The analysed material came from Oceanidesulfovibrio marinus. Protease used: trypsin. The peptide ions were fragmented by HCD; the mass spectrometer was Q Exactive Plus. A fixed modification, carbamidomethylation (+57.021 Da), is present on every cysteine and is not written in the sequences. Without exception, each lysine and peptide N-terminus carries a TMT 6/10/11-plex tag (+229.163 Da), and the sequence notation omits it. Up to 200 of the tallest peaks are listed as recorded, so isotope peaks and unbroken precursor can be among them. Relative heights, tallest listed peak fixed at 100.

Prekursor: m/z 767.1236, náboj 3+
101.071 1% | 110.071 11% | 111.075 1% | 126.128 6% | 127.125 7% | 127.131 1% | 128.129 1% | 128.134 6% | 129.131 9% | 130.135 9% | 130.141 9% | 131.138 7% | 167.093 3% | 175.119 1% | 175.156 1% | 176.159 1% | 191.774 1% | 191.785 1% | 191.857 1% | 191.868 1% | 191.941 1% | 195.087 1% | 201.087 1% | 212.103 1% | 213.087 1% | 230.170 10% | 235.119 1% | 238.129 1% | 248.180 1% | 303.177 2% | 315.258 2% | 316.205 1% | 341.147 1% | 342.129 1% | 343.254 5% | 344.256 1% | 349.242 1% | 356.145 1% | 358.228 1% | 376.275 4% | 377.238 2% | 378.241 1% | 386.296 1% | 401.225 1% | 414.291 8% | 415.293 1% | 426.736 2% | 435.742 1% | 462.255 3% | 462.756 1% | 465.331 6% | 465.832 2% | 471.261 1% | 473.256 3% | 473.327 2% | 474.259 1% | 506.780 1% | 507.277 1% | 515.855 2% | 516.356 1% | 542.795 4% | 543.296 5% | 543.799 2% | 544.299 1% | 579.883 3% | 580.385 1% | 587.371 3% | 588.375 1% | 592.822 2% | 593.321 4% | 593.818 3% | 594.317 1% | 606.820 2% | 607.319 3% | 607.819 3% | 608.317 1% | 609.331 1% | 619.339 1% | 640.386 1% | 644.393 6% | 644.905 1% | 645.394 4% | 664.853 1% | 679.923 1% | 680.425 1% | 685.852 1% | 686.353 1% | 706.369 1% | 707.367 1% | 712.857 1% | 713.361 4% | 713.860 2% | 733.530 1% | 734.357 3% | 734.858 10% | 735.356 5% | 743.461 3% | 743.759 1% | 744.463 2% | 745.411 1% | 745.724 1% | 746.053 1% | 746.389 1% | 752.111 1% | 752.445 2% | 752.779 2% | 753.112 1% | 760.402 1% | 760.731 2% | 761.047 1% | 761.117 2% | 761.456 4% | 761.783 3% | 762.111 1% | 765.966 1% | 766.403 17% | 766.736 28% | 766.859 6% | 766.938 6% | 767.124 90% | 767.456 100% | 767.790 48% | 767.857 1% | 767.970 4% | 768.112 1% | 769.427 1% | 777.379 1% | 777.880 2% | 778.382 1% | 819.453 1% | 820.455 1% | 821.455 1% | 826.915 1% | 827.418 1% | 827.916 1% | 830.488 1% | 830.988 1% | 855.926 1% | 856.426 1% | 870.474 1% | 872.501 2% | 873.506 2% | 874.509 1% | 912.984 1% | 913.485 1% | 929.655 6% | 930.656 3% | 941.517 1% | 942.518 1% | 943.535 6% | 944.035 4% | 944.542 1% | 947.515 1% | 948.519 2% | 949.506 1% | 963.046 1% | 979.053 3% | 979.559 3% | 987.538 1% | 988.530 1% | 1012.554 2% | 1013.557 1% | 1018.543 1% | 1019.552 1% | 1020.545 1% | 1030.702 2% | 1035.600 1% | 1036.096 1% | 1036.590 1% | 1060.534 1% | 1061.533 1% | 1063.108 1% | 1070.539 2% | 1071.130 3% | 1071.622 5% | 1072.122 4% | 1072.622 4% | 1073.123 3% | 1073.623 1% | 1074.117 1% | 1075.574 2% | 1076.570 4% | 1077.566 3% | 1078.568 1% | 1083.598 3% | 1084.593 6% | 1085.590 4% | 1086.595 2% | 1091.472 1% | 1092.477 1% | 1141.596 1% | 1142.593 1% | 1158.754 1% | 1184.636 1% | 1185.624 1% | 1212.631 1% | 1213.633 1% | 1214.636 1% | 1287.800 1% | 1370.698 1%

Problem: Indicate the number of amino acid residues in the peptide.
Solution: A total of 15 residues.

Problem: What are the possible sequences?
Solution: {"LAPEETAAEQTPVKK": 0.99}

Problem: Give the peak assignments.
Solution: 767.46 (prec+++ isotope); 767.12 (prec+++); 767.79 (prec+++ 2nd isotope); 230.17 (tag ion); 129.13 (tag reporter); 130.14 (tag reporter); 130.14 (tag reporter); 414.29 (b2); 127.13 (tag reporter); 131.14 (tag reporter); 465.33 (y4++); 126.13 (tag reporter); 943.54 (y13++); 929.66 (y4); 128.13 (tag reporter); 343.25 (b1); 761.46 (prec-H2O+++ isotope); 376.28 (y1); 944.04 (y13++ isotope); 979.05 (y14++); 930.66 (y4 isotope); 579.88 (y6++); 979.56 (y14++ isotope); 465.83 (y4++ isotope); 515.86 (y5++); 761.12 (prec-H2O+++); 1012.55 (b8); 1030.70 (y5); 315.26 (a1); 1141.60 (b9); 769.43 (b5); 941.52 (b7); 944.54 (y13++ 2nd isotope); 679.92 (y8++); 640.39 (b4); 415.29 (b2 isotope); 127.13 (tag reporter); 830.99 (y11++ isotope); 830.49 (y11++); 516.36 (y5++ isotope); 1142.59 (b9 isotope); 580.39 (y6++ isotope); 733.53 (y2); 1287.80 (y7); 1370.70 (b11); 942.52 (b7 isotope); 101.07 (Imm-Q); 870.47 (b6); 1013.56 (b8 isotope); 128.13 (tag reporter); 356.15 (internal PEE); 386.30 (a2); 1158.75 (y6); 344.26 (b1 isotope); 680.43 (y8++ isotope)

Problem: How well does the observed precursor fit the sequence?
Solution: That is an error of +3.7 ppm, since the calculated m/z is 767.1207.

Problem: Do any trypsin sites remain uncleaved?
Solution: The number of missed sites is 1: after K14.

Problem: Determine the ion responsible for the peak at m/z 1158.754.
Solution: It is y6 at m/z 1158.754: the last 6 residues (QTPVKK), charge 1+.

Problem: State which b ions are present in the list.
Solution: b1, b2, b4, b5, b6, b7, b8, b9 and b11.